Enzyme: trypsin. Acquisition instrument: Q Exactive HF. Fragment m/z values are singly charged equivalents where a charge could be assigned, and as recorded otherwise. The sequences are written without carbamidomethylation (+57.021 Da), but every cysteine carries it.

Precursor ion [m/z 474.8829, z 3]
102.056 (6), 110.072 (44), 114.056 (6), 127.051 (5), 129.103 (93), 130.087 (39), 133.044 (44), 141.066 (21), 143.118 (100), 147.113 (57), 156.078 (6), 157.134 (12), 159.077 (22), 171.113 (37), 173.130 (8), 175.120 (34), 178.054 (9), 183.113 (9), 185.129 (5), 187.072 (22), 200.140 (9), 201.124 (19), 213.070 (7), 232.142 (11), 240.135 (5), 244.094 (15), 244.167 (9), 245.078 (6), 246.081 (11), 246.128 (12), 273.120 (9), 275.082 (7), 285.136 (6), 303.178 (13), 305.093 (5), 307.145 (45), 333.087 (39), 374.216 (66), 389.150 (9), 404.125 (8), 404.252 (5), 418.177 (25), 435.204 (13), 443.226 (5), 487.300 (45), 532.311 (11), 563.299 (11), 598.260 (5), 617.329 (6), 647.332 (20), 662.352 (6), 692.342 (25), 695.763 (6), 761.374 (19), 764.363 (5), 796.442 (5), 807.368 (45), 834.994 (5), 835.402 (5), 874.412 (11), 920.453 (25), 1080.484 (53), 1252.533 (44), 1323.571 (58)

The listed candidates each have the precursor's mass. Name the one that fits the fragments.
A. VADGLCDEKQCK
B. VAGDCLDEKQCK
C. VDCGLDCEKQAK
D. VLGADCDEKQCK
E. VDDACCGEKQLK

VAGDCLDEKQCK, labeled B.

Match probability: 99%
Interpreted peaks: Imm-E (102.056), y1-H2O (129.103), y1-NH3 (130.087), Imm-C(cam) (133.044), a2 (143.118), y1 (147.113), b2 (171.113), a3 (200.140), int(AGD) (244.094), int(DE) (245.078), y2 (307.145), int(GDC) (333.087), int(DCL) (389.150), int(AGDC) (404.125), y3-NH3 (418.177), y3 (435.204), y4 (563.299), y9++ (598.260), y5 (692.342), y6 (807.368), y7 (920.453), y8 (1080.484), y10 (1252.533), y11 (1323.571)